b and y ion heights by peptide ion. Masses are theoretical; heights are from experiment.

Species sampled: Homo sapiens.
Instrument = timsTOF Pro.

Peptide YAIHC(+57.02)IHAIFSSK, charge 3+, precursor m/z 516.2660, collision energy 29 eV
234.14 11 y2
235.11 18 b2
291.17 24 y5 2+
321.18 32 y3
395.22 23 y7 2+
448.22 62 b7 2+
468.25 100 y4
483.73 48 b8 2+
485.25 22 b4
531.77 30 y9 2+
540.28 12 b9 2+
581.33 55 y5
600.30 60 y10 2+
613.81 12 b10 2+
645.28 18 b5
652.37 65 y6
656.85 13 y11 2+
657.33 8 b11 2+
692.36 38 y12 2+
758.37 16 b6
789.43 28 y7
902.51 27 y8
966.46 13 b8
1062.54 13 y9
1079.55 9 b9
1199.60 16 y10

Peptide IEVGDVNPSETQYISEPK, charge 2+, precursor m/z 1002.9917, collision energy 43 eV
342.20 64 b3
460.24 66 y4
514.25 55 b5
613.32 10 b6
727.36 53 b7
736.39 100 y6
1094.54 34 y9
1181.57 36 y10
1278.62 41 y11
1392.66 53 y12

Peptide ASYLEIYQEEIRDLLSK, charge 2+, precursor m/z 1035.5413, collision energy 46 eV
322.14 78 b3
347.23 100 y3
435.22 73 b4
564.27 47 b5
677.35 36 b6
731.44 78 y6
844.53 41 y7
973.57 72 y8
1102.61 34 y9
1339.64 36 b11
1506.82 34 y12